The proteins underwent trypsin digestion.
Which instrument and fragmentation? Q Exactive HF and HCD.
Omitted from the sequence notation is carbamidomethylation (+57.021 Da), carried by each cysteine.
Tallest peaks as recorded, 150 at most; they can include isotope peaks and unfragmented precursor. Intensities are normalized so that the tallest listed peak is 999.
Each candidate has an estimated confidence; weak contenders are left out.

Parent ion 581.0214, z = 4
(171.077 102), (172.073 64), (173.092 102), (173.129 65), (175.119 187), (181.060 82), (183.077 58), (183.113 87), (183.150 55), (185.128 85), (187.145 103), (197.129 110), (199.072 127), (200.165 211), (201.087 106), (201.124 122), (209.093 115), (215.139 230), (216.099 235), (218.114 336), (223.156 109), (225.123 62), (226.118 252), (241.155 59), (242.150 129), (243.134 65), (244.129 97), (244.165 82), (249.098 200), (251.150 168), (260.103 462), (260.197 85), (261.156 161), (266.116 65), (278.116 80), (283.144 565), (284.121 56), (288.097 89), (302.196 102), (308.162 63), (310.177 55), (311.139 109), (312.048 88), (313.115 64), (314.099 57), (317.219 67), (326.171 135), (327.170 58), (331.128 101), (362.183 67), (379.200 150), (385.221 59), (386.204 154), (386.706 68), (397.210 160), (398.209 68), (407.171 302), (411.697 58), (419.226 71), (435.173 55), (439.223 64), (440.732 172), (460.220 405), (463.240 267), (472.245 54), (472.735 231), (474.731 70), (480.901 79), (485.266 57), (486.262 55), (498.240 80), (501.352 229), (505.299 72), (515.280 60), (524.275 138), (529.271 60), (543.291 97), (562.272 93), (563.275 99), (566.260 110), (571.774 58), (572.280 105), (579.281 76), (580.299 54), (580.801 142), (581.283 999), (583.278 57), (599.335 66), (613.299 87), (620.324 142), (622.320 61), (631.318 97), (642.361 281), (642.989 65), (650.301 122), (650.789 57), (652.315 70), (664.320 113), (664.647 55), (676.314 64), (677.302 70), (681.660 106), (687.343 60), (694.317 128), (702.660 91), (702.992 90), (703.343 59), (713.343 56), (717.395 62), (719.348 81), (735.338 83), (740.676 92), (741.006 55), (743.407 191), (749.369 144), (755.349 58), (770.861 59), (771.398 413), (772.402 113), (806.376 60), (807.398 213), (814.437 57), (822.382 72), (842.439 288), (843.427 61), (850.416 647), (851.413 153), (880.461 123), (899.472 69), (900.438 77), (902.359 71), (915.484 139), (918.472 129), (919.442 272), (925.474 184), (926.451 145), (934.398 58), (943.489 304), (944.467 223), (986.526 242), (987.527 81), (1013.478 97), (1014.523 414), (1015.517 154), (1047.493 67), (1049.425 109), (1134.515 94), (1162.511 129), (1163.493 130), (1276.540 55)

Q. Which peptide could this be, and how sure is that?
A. TNDQDRDSQGFIHLQM(ox)GTNK - confident, 99%

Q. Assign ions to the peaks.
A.
ion	m/z
y3-NH3(2+)	173.09
b2-NH3	199.07
b2	216.10
y2-NH3	244.13
y2	261.16
b3-H2O	313.12
b3-NH3	314.10
b3	331.13
y4	419.23
y8(2+)	472.74
y9(2+)	529.27
y5	566.26
y11-H2O(2+)	622.32
y11(2+)	631.32
y17(3+)	664.32
y6-H2O	676.31
y6-NH3	677.30
y6	694.32
y18(3+)	702.66
y18(3+)+i	702.99
y19(3+)	740.68
y19(3+)+i	741.01
y7-CH4SO	743.41
y7	807.40
y8-CH4SO	880.46
y8-H2O	926.45
y8	944.47

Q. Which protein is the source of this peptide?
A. Calponin-like protein OV9M (clik-1, Q23050, Caenorhabditis elegans), residues 230 to 249.

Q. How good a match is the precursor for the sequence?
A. Against the calculated m/z of 581.0198, the error is +2.7 ppm.

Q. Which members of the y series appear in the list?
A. y2, y4, y5, y6, y7, y8, y9, y11, y17, y18 and y19.